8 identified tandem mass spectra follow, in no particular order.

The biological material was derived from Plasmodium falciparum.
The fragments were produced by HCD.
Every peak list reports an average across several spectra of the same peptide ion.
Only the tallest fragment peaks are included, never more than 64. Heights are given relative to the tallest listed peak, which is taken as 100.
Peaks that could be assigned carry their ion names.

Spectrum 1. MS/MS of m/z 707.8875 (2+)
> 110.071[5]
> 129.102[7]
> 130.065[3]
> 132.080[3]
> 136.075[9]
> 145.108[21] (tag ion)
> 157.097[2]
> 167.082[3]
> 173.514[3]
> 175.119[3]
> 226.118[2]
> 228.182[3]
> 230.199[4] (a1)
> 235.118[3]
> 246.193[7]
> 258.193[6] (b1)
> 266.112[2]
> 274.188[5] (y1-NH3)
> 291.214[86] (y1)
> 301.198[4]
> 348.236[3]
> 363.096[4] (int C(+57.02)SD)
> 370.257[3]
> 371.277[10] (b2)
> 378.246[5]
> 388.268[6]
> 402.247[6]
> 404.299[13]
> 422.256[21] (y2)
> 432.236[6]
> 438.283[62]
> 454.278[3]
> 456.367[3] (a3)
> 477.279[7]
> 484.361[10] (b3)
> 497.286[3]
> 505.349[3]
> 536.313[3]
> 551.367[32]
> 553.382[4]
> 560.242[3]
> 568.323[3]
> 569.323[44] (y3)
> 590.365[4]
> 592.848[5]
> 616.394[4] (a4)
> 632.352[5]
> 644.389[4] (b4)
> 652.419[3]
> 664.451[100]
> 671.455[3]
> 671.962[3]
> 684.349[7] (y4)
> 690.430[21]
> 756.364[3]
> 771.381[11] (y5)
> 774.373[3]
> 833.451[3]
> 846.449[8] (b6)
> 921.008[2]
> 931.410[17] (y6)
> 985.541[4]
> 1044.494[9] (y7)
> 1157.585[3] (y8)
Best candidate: (+144.10)-LILC(+57.02)SDFMK(+144.10)
Estimated probability: 0.99
Alternative assignments: none close

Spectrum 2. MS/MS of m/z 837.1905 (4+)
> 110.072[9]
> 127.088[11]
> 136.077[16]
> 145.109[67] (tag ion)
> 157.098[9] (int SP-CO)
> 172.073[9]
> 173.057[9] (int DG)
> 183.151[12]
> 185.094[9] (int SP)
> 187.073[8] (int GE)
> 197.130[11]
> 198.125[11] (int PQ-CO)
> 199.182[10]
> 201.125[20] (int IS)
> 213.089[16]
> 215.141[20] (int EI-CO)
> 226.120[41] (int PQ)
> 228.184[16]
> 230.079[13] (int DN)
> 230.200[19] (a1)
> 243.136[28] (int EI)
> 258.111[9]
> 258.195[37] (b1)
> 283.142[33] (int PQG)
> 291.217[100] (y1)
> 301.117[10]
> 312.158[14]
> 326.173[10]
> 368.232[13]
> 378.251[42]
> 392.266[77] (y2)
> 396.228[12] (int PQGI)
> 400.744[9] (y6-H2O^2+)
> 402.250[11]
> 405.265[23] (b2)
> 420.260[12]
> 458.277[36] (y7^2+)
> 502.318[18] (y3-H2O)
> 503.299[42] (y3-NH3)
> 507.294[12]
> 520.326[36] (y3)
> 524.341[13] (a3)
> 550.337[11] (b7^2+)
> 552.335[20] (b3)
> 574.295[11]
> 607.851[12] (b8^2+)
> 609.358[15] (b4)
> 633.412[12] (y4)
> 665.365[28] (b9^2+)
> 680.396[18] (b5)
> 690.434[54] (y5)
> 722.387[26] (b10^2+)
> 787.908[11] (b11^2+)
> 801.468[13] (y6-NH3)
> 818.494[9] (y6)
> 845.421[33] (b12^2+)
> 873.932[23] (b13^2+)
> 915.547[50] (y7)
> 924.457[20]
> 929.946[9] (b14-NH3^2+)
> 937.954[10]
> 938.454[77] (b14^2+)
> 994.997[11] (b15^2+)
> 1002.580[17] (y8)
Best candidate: (+144.10)-IFFGAFK(+144.10)DDNMDGEILEISPQGIQTK(+144.10)
Estimated probability: 0.99
Alternative assignments: none close

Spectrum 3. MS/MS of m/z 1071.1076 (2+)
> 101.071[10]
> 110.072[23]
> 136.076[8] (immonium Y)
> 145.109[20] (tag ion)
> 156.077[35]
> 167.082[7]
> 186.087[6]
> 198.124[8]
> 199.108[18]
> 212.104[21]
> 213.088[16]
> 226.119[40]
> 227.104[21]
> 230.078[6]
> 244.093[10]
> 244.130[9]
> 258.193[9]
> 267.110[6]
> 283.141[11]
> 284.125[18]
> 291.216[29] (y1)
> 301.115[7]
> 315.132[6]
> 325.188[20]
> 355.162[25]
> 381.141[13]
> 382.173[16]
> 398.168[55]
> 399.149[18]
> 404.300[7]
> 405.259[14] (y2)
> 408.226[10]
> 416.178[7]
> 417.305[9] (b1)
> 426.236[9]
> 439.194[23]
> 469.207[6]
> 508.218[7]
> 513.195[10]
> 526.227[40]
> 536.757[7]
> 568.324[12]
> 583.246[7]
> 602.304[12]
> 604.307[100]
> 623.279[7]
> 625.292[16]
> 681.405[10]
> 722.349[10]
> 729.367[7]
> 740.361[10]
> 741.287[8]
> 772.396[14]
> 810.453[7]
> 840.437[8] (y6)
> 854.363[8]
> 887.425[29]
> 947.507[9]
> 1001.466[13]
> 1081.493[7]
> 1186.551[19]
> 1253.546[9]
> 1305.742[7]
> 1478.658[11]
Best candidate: (+144.10)-K(+144.10)PNYVLNALSNSFNK(+144.10)
Estimated probability: 0.90
Alternative assignments: none close

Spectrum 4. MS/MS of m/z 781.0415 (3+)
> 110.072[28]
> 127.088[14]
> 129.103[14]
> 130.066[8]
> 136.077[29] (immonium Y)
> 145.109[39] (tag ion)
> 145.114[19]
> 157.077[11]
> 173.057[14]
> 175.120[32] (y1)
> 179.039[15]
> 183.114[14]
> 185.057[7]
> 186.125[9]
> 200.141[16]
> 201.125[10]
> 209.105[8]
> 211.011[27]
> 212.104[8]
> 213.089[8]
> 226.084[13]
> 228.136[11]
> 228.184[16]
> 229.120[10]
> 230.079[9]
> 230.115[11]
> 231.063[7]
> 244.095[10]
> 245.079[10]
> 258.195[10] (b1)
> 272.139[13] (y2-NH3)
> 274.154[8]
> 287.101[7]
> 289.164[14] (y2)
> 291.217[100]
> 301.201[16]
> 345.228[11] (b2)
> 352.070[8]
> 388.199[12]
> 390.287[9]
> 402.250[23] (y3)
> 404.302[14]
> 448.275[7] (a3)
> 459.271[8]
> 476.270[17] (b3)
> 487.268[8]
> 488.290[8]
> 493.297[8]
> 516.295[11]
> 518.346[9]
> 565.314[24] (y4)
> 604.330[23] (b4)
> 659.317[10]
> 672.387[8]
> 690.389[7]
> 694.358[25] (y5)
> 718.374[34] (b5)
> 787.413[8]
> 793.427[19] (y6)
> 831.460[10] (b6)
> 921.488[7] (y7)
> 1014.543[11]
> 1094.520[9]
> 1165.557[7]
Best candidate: (+144.10)-ISMQNLEDDETQVEYINR
Estimated probability: 0.99
Alternative assignments: none close

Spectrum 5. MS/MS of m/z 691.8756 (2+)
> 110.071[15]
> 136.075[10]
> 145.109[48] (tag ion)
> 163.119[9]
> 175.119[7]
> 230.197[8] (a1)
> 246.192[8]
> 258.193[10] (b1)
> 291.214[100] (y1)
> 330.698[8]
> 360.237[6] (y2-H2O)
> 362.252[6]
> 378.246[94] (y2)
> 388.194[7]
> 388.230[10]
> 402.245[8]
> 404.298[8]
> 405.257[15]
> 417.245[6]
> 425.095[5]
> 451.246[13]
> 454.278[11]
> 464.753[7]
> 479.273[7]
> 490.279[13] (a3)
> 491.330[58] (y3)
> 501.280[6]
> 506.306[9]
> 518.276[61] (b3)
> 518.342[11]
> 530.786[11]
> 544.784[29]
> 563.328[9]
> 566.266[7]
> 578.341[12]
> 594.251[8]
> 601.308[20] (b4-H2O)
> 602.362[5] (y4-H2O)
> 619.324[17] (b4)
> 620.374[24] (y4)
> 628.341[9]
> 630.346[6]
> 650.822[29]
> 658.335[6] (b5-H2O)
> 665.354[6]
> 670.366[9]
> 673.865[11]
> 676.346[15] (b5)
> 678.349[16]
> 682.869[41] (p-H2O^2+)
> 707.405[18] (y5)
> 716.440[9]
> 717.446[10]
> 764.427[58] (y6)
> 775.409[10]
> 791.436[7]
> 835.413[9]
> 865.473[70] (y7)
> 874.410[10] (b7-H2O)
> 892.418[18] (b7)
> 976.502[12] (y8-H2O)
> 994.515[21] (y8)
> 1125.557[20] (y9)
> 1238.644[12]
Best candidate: (+144.10)-IMETGSELSK(+144.10)
Estimated probability: 0.99
Alternative assignments: none close

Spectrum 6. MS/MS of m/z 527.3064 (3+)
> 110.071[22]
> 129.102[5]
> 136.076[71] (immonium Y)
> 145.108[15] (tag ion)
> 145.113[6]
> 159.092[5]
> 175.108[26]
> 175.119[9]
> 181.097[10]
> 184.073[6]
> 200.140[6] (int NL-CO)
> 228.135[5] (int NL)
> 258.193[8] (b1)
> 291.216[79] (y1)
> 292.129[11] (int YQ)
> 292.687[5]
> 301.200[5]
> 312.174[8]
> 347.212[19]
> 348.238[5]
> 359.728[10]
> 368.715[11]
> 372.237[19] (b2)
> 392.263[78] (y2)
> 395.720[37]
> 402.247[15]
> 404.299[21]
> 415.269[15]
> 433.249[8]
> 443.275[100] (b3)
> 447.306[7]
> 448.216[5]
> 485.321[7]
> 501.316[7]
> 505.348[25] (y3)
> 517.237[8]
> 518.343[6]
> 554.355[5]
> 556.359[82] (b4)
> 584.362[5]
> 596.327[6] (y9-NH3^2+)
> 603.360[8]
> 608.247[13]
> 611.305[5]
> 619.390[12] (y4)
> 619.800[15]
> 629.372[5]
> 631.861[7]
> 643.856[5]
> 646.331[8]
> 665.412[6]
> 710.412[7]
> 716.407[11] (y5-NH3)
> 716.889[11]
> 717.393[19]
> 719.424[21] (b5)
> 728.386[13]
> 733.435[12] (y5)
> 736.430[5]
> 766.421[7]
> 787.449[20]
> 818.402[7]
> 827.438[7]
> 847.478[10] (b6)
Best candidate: (+144.10)-LNAIYQNNLTK(+144.10)
Estimated probability: 0.99
Alternative assignments: none close

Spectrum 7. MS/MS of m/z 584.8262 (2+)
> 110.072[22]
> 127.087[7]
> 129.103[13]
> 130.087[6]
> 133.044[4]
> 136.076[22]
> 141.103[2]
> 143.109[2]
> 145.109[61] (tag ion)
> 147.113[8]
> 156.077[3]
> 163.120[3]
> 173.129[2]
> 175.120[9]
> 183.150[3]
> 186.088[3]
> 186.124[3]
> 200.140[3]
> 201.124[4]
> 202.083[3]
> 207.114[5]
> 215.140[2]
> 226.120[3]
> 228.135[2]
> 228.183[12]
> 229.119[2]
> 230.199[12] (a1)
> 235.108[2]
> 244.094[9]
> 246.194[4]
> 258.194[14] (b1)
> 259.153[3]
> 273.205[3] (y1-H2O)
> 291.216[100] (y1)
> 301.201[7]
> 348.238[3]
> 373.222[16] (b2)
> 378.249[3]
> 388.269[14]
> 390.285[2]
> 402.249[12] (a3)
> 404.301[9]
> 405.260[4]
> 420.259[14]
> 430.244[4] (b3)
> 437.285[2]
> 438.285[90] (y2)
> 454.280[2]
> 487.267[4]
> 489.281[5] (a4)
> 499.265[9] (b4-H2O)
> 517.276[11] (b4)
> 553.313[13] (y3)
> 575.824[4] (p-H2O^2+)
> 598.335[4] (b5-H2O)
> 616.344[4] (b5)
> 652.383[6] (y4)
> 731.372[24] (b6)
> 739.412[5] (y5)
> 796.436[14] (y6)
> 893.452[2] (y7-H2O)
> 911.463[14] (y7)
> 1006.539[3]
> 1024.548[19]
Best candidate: (+144.10)-LDGSVDFK(+144.10)
Estimated probability: 0.99
Alternative assignments: none close

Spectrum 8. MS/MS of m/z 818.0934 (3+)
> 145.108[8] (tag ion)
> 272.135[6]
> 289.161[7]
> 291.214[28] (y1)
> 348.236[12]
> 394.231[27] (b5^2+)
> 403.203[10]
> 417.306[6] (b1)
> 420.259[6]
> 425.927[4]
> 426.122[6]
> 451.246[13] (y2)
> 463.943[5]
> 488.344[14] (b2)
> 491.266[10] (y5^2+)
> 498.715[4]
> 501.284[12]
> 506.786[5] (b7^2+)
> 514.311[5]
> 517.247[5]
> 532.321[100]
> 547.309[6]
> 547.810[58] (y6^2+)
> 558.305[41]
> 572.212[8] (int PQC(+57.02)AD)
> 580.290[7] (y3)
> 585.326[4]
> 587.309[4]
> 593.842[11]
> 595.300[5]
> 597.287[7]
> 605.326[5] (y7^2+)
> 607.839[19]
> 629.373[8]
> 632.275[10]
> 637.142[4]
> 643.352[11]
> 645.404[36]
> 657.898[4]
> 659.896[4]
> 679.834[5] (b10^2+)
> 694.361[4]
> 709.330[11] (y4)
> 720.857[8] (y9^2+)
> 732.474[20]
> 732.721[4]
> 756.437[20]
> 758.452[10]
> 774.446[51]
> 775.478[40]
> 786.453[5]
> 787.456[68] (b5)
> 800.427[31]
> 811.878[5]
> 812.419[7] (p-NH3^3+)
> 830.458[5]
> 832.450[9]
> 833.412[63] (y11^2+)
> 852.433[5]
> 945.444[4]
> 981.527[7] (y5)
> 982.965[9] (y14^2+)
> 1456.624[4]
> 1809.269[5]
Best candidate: (+144.10)-K(+144.10)APSDPQC(+57.02)ADIK(+144.10)EEC(+57.02)K(+144.10)
Estimated probability: 0.99
Alternative assignments: none close